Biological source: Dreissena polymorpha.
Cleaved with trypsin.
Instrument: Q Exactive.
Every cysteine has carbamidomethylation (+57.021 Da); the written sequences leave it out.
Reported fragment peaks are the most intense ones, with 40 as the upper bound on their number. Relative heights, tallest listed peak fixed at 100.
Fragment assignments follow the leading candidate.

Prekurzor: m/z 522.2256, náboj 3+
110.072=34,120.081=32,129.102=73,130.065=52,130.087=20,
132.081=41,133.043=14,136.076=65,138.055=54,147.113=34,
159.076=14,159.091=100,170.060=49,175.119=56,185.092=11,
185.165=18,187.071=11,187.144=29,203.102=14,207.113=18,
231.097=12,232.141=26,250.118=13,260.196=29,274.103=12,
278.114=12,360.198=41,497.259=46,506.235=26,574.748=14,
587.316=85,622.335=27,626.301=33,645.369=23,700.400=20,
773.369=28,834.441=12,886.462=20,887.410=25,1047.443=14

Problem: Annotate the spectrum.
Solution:
110.072 H immonium
120.081 F immonium
133.043 C(cam) immonium
159.091 W immonium
175.119 y1
232.141 y2
360.198 y3
497.259 y4
574.748 y9^2+
626.301 y5
773.369 y6
887.410 y7
1047.443 y8

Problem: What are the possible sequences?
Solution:
* WTETCNFEHQGR (near certain)